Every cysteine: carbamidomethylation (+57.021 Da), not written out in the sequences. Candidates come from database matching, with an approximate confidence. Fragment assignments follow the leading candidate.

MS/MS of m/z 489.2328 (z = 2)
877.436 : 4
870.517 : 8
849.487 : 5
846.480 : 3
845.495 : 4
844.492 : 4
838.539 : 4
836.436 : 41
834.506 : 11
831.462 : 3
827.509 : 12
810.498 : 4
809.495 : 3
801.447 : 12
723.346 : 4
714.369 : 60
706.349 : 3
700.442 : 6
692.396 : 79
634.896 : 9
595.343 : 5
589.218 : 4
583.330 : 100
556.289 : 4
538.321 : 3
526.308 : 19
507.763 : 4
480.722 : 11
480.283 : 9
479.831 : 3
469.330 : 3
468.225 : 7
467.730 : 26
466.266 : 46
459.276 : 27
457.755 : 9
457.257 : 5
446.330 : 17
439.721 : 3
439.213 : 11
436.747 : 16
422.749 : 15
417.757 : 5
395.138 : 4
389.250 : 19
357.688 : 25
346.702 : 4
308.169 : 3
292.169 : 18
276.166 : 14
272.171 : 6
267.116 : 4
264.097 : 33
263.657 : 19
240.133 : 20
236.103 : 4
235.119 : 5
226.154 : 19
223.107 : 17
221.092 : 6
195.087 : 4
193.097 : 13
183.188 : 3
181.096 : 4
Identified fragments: 276.166 -> y2 +TR, 389.250 -> y3 +L, 526.308 -> y4 +H, 263.657 -> y4++, 583.330 -> y5 +G, 292.169 -> y5++, 714.369 -> y6 +M, 357.688 -> y6++, 877.436 -> y7 +Y, 264.097 -> b2 +[Carbamyl]-GY, 395.138 -> b3 +M, 589.218 -> b5 +GH, 236.103 -> a2, 480.722 -> prec-NH3++, 308.169 -> GHL internal, 439.213 -> MGHL internal
Proposed peptide: [Carbamyl]-GYMGHLTR (very high, 99%)
Chemical formula: C41H64N14O12S
Error: -3.9 ppm
Share of listed intensity explained: 40%
Bond coverage: 6 of 7
Neutral mass: 976.451 Da

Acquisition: Sample from Homo sapiens. Experimental condition: strain: BT-474; material: cultured breast cancer cells; extract: full proteome, hydrophilic strong anion exchange fractionation; fraction: 3. The digestion used trypsin. Ions fragmented via HCD.